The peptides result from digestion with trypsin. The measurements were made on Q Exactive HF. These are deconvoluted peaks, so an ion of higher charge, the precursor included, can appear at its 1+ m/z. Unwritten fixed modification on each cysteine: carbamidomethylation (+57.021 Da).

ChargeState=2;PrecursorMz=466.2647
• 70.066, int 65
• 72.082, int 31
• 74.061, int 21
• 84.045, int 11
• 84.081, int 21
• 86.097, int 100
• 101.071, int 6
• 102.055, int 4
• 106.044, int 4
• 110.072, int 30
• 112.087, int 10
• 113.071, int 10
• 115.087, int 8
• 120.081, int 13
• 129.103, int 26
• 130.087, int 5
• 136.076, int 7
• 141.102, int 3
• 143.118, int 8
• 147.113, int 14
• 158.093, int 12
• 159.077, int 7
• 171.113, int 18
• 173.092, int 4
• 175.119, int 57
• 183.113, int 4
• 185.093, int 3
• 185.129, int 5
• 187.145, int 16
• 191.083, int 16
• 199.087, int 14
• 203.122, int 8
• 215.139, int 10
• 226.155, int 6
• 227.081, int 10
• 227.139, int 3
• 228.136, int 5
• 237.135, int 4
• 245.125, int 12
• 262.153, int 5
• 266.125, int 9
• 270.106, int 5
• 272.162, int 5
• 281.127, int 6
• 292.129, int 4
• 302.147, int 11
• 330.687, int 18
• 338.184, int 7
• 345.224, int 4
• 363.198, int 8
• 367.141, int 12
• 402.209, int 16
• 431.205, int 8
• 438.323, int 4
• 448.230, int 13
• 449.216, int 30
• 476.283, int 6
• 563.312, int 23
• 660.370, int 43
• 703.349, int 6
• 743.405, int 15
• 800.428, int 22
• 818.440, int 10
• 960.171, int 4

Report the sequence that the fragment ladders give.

The neutral mass calculated from the precursor m/z 466.2647 and charge 2+ is 930.515 Da.

y series, C-terminal residue first, counted from water plus a proton (19.018):
y1 175.119: +156.101 = R
y2 262.153: +87.034 = S
y3 363.198: +101.045 = T
y4 476.283: +113.085 = L/I
y5 563.312: +87.029 = S
y6 660.370: +97.058 = P
y8 818.440: +158.070 = a gap that fits A + S, or G + T (order open)
Intact peptide (MH+) less the final y ion: 113.08 = L/I

With a proton (1.007) as the starting point, the b ladder from the N-terminus reads:
b2 171.113: +170.106 = a gap that fits A + V, or G + L/I (order open)
b3 272.162: +101.049 = T

Across the two ladders, b 171.113 to the complement of y 818.440: 57.02 = G

This spectrum was matched to IGTPSLTSR, which has a computed mass of 930.513 Da. The ladders do not distinguish L from I.

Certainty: 99%
Identified fragments: 175.119 y1 | 262.153 y2 | 363.198 y3 | 476.283 y4 | 563.312 y5 | 660.370 y6 | 330.687 y6^2 | 818.440 y8 | 171.113 b2 | 272.162 b3 | 158.093 y1-NH3 | 245.125 y2-NH3 | 743.405 y7-H2O | 800.428 y8-H2O | 143.118 a2 | 159.077 internal GT | 185.093 internal PS | 187.145 internal LT-CO | 215.139 internal LT | 70.066 imm P | 74.061 imm T | 86.097 imm L/I | 112.087 imm R-NH3